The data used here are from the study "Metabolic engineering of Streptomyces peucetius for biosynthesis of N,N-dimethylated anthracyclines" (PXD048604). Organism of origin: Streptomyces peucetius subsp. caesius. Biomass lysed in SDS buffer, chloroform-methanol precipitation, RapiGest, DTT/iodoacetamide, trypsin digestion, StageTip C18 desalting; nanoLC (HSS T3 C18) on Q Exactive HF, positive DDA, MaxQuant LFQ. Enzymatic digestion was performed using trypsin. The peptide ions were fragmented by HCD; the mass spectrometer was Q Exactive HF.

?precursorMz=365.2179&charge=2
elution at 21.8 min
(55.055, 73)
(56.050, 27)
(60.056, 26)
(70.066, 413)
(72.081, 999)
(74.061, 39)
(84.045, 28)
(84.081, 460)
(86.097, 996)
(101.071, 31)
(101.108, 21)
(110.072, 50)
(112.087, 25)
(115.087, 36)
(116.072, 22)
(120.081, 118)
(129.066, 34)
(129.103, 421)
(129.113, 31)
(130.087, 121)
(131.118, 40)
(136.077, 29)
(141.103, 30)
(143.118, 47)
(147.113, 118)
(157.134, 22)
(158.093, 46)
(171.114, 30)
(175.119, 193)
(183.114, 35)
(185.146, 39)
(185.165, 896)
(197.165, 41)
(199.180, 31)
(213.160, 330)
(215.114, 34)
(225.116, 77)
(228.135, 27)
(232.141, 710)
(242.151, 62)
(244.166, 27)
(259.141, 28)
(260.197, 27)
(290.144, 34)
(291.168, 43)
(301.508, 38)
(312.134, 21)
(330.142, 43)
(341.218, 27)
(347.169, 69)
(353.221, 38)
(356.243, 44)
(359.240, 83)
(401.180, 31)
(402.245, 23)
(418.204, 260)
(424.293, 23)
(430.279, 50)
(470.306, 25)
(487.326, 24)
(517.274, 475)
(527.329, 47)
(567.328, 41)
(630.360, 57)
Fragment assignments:
175.119,y(1)+
232.141,y(2)+
347.169,y(3)+
418.204,y(4)+
517.274,y(5)+
259.141,y(5)++
630.360,y(6)+
213.160,b(2)+
158.093,y(1)-NH3+
215.114,y(2)-NH3+
330.142,y(3)-NH3+
401.180,y(4)-NH3+
185.165,a(2)+
143.118,internal VA-CO
171.114,internal VA
72.081,immonium V
86.097,immonium L/I
112.087,immonium R-NH3
129.113,immonium R
Possible peptides:
  VLVADGR (99%)
Modifications: none | Molecular formula: C31H56N10O10 | Monoisotopic mass: 728.4181 Da | Mass error: +4.3 ppm | Explained intensity: 63% | Backbone bonds with an ion: 6 of 6 | Precursor neutral mass: 728.421 Da | Order not shown by the fragments: none